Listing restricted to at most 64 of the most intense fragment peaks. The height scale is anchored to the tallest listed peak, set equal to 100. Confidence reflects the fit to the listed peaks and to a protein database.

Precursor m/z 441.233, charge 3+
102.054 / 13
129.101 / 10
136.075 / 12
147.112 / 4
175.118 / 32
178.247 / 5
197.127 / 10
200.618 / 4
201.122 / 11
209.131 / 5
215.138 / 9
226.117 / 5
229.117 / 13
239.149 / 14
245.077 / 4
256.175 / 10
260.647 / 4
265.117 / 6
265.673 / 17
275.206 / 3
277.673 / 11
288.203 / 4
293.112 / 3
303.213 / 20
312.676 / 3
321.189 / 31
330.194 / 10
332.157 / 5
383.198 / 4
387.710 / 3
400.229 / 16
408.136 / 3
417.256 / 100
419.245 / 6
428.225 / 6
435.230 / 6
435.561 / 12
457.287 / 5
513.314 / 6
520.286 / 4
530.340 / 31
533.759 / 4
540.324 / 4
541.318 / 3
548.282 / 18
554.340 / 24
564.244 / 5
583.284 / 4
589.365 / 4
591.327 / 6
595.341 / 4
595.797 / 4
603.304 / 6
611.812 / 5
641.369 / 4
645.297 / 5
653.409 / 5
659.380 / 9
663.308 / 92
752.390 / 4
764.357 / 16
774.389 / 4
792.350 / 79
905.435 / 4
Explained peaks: [(417.26, "y3"), (663.31, "b5"), (792.35, "b6"), (175.12, "y1"), (530.34, "y4"), (321.19, "y5-18^2"), (303.21, "y2"), (548.28, "b4"), (265.67, "y4^2"), (400.23, "y3-17"), (764.36, "a6"), (239.15, "b2-17"), (102.05, "imm. E"), (136.08, "imm. Y"), (435.56, "parent-17^3"), (256.18, "b2"), (330.19, "y5^2"), (659.38, "y5"), (435.23, "parent-18^3"), (265.12, "int. YE-28"), (603.30, "y9-17^2"), (513.31, "y4-17"), (332.16, "b5^2"), (209.13, "y3^2"), (645.30, "b5-18"), (611.81, "y9^2"), (520.29, "a4"), (905.44, "b7"), (533.76, "y8^2"), (245.08, "int. ED"), (200.62, "y3-17^2"), (641.37, "y5-18"), (387.71, "y6^2"), (408.14, "int. YED"), (293.11, "int. YE")]
Interpretation: VRYEDEINKR, high
Modified residues: none; Chemical formula: C56H92N18O19; Theoretical neutral mass: 1320.6786 Da; Backbone bonds with an ion: 8 of 9; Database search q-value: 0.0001; Stretches of unproven order: Y3-E4

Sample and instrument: Experimental condition: organism: Saccharomyces cerevisiae. Digestion was done with trypsin. The fragmentation method was HCD.